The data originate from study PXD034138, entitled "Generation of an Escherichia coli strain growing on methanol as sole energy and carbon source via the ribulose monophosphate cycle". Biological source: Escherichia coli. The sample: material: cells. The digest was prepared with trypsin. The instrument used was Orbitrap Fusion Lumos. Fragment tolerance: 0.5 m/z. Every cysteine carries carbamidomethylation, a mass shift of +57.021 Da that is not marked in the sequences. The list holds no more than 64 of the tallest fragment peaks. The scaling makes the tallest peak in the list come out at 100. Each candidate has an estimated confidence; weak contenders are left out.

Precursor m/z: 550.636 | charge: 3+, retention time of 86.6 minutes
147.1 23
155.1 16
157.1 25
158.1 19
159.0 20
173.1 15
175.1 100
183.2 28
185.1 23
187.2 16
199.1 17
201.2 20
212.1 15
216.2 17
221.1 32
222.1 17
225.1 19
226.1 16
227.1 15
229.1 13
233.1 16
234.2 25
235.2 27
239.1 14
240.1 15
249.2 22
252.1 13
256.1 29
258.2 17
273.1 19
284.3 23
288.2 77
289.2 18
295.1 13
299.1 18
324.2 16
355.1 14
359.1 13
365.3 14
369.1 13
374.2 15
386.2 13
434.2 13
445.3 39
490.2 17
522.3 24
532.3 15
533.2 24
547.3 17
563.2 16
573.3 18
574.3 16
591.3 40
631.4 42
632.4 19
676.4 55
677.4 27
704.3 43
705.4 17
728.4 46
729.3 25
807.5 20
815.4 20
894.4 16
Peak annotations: 175.1 [y1 +R]; 374.2 [y3 +AK]; 445.3 [y4 +A]; 631.4 [y5 +W]; 728.4 [y6 +P]; 815.4 [y7 +S]; 490.2 [b4]; 591.3 [b5 +T]; 704.3 [b6 +I]; 157.1 [y1-H2O]; 573.3 [b5-H2O]; 676.4 [a6]; 159.0 [Imm-W]; 632.4 [y5 M+1]; 705.4 [b6 M+1]; 729.3 [y6 M+1]
Matches:
#1 RYLGTIMSPWAAKR (almost certain)
PTMs: none; Formula: C75H120N22O18S; Calculated mass: 1648.8872 Da; Explained intensity: 37%; Protein match: Serine/threonine kinase YeaG (yeaG, P0ACY5); Location: 170-183; Species: Escherichia coli